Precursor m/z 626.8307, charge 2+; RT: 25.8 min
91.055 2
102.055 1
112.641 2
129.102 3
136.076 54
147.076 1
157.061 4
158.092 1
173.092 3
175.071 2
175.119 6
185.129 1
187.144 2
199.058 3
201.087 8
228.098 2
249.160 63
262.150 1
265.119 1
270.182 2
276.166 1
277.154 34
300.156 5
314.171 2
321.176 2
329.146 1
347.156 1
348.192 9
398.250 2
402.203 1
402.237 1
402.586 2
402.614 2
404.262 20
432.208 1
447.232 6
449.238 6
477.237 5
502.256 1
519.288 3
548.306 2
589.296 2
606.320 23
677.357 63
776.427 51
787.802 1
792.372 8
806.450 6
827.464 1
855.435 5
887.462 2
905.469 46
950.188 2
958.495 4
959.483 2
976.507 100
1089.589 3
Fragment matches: 976.507 (y9); 677.357 (y6); 249.160 (a2); 136.076 (immonium Y); 776.427 (y7); 905.469 (y8); 277.154 (b2); 606.320 (y5); 404.262 (y3); 348.192 (b3); 201.087 (internal AE); 175.119 (y1); 449.238 (a4); 300.156 (internal AEV); 477.237 (b4); 958.495 (y9-H2O); 1089.589 (y10); 173.092 (internal AE-CO); 519.288 (y4); 314.171 (internal LAE); 959.483 (b9-H2O); 887.462 (y8-H2O); 589.296 (y5-NH3); 185.129 (internal LA); 432.208 (internal SDKT); 276.166 (y2); 502.256 (y4-NH3); 102.055 (immonium E); 158.092 (y1-NH3)
Match: YLAEVASDKTR (99%)
PTMs: none | Elemental formula: C54H89N15O19 | Calculated mass: 1251.6459 Da | Matched intensity: 88% | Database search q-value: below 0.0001 | Source protein: 14-3-3 protein, putative (G4LUI7) | Protein positions: 139-149 | Protein's organism: Schistosoma mansoni | Order taken from the database: none

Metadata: The sample was obtained from Schistosoma mansoni. Proteolysis: trypsin.